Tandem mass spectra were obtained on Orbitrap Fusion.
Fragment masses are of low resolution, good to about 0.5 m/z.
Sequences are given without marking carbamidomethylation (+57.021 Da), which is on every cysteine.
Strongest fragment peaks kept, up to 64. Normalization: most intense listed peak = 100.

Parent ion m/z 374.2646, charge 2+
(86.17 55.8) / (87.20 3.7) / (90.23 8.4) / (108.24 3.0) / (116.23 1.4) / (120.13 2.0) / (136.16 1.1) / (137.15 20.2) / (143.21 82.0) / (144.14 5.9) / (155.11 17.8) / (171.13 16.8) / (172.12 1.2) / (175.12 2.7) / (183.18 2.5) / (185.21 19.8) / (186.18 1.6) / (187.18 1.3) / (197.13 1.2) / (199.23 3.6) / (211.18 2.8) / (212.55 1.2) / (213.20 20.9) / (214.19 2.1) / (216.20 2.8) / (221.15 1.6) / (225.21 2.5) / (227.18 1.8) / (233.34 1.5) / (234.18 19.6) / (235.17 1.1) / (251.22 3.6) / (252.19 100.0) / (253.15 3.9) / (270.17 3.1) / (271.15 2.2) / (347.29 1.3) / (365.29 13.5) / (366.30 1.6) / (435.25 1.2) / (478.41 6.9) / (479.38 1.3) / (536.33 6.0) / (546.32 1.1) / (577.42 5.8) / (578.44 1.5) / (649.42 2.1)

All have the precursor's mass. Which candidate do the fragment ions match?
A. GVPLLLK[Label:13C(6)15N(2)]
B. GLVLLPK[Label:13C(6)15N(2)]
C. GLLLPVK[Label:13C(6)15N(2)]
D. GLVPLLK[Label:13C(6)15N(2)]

GLVLLPK[Label:13C(6)15N(2)] (B).

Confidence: 0.99
Peak identities:
ion	m/z
y1	155.11
y2	252.19
y5	577.42
b2	171.13
b3	270.17
y1-H2O	137.15
y2-H2O	234.18
a2	143.21
imm. L/I	86.17
y5 M+1	578.44